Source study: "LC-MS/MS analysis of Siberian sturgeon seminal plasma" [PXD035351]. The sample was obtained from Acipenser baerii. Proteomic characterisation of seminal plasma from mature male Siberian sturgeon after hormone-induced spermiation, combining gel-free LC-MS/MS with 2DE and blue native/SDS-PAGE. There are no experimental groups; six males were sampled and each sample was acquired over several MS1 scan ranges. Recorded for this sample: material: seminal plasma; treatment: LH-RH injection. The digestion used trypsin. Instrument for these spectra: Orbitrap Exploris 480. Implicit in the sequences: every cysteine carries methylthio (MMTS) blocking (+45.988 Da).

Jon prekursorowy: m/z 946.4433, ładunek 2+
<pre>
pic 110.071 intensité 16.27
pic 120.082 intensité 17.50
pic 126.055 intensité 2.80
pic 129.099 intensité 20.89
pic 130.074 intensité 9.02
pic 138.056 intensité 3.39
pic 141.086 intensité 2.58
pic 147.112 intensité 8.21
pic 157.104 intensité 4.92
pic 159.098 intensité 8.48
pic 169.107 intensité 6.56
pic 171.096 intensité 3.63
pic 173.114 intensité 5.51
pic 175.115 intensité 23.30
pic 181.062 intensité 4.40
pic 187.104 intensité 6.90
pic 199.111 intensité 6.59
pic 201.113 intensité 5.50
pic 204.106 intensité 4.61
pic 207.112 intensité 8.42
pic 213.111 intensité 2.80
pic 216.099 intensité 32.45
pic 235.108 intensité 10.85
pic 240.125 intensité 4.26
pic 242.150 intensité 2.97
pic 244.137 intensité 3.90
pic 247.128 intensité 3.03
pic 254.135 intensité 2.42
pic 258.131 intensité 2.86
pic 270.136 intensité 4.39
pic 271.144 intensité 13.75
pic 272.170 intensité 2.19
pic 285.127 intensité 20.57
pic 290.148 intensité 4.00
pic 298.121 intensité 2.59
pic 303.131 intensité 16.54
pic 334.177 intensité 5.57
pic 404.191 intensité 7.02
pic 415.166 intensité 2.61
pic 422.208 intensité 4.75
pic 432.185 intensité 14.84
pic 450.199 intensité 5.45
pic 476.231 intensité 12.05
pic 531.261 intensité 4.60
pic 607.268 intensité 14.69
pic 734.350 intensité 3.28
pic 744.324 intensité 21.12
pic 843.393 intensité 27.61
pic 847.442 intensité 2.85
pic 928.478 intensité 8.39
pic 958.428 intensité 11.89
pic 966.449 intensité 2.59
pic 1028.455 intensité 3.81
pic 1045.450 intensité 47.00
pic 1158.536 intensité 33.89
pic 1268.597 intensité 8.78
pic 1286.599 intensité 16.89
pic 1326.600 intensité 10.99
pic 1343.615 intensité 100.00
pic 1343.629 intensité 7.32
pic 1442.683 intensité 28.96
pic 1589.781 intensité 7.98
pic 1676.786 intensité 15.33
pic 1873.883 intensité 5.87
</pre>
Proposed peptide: SQSFVGQISDVHMWDR (confidence 0.75); something else (confidence 0.25)
Observed mass: 1890.872 Da
Assignments: 290.15 [y(2)] | 476.23 [y(3)] | 607.27 [y(4)] | 744.32 [y(5)] | 843.39 [y(6)] | 958.43 [y(7)] | 1045.45 [y(8)] | 1158.54 [y(9)] | 1286.60 [y(10)] | 1343.62 [y(11)] | 1442.68 [y(12)] | 1589.78 [y(13)] | 1676.79 [y(14)] | 216.10 [b(2)] | 303.13 [b(3)] | 450.20 [b(4)] | 734.35 [b(7)] | 847.44 [b(8)] | 1326.60 [y(11)-NH3] | 432.19 [b(4)-H2O] | 531.26 [b(5)-H2O] | 1268.60 [b(12)-NH3] | 422.21 [a(4)] | 207.11 [internal SF-CO] | 235.11 [internal SF] | 242.15 [internal QI] | 334.18 [internal SFV] | 110.07 [H immonium] | 120.08 [F immonium]